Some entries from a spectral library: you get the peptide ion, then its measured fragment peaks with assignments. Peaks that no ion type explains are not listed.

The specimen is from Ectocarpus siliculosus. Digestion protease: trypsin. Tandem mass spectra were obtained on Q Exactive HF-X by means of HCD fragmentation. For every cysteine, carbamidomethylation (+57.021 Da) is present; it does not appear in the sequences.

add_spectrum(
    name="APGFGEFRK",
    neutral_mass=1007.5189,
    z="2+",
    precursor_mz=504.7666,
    m_z=[70.066, 84.045, 84.082, 102.056, 120.081, 129.102, 130.086, 141.102, 147.113, 169.097, 226.119, 262.119, 420.721, 450.286, 469.249, 636.345, 783.419, 840.436],
    height=[5034, 751, 1557, 737, 2417, 3851, 1011, 3717, 2475, 2625, 1360, 893, 887, 862, 9999, 2217, 972, 3822],
    ion=["immonium P", "immonium E-H2O", "immonium K-NH3", "immonium E", "immonium F", "y1-H2O", "y1-NH3", "a2", "y1", "b2", "b3", "GFG internal", "y7²⁺", "y3", "y8²⁺", "y5", "y6", "y7"]
)
Confidence: 99%

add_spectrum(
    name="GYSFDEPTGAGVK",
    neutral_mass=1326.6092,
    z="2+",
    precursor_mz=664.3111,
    m_z=[102.056, 120.081, 129.103, 130.087, 136.076, 147.113, 159.077, 186.088, 193.097, 207.113, 221.092, 223.108, 235.107, 245.077, 251.103, 263.102, 290.114, 303.203, 308.124, 327.167, 332.126, 350.135, 384.187, 392.148, 431.263, 437.178, 483.257, 532.310, 629.363, 655.804, 740.397, 758.404, 873.431, 1020.499, 1107.531],
    height=[659, 3569, 2312, 716, 5248, 1788, 283, 507, 9999, 4433, 4707, 319, 1752, 820, 296, 1071, 2069, 1456, 2341, 282, 477, 1621, 375, 397, 1031, 290, 727, 547, 7768, 292, 1095, 2237, 5097, 1885, 2673],
    ion=["immonium E", "immonium F", "y1-H2O", "y1-NH3", "immonium Y", "y1", "TG internal", "GAG internal", "a2", "SF-CO internal", "b2", "YS-CO internal", "SF internal", "DE internal", "YS internal", "FD internal", "b3-H2O", "y3", "b3", "PTGA internal", "SFD-H2O internal", "SFD internal", "PTGAG internal", "FDE internal", "y5", "b4-H2O", "PTGAGV internal", "y6", "y7", "p-NH3²⁺", "y8-H2O", "y8", "y9", "y10", "y11"]
)
Confidence: 99%

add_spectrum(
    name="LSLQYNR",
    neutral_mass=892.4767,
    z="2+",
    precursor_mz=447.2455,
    m_z=[84.045, 86.097, 101.071, 112.087, 136.075, 158.092, 173.129, 175.119, 183.113, 201.123, 242.149, 272.135, 289.163, 290.645, 296.197, 329.181, 347.186, 435.198, 452.225, 562.271, 563.257, 580.283, 693.368, 762.391, 780.400],
    height=[194, 9999, 428, 104, 265, 124, 3349, 829, 422, 2005, 712, 219, 514, 144, 421, 232, 263, 259, 2693, 216, 747, 3044, 2046, 185, 1659],
    ion=["immonium Q-NH3", "immonium L/I", "immonium Q", "immonium R-NH3", "immonium Y", "y1-NH3", "a2", "y1", "b2-H2O", "b2", "LQ internal", "y2-NH3", "y2", "y4²⁺", "b3-H2O", "SLQ internal", "y5²⁺", "y3-NH3", "y3", "y4-H2O", "y4-NH3", "y4", "y5", "y6-H2O", "y6"]
)
Confidence: 99%

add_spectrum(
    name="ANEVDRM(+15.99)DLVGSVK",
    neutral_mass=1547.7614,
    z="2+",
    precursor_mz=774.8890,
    m_z=[129.102, 130.086, 147.113, 186.088, 246.181, 315.128, 333.214, 390.235, 489.301, 510.780, 530.743, 602.386, 742.888, 765.881, 883.390, 947.394, 996.471, 1060.468, 1159.541, 1239.594, 1303.595, 1402.662],
    height=[1476, 854, 1931, 319, 888, 367, 353, 1235, 316, 357, 294, 442, 9999, 1549, 416, 416, 272, 513, 413, 394, 459, 441],
    ion=["y1-H2O", "y1-NH3", "y1", "b2", "y2", "b3", "y3", "y4", "y5", "y9²⁺", "b9²⁺", "y6", "p-CH4SO²⁺", "p-H2O²⁺", "b8-CH4SO", "b8", "b9-CH4SO", "b9", "b10", "b12-CH4SO", "b12", "b13"]
)
Confidence: 99%

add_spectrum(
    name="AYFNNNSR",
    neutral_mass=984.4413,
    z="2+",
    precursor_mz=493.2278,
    m_z=[120.081, 136.076, 157.108, 175.118, 207.113, 217.098, 229.094, 235.107, 262.118, 262.151, 367.666, 376.193, 382.174, 457.713, 473.209, 490.238, 587.252, 604.280, 734.317, 751.347],
    height=[5302, 9125, 138, 851, 9999, 323, 161, 2722, 657, 594, 287, 799, 141, 200, 322, 1551, 856, 4787, 864, 7446],
    ion=["immonium F", "immonium Y", "y1-H2O", "y1", "a2", "b2-H2O", "NN internal", "b2", "FN internal", "y2", "y6-NH3²⁺", "y3", "b3", "y7²⁺", "y4-NH3", "y4", "y5-NH3", "y5", "y6-NH3", "y6"]
)
Confidence: 99%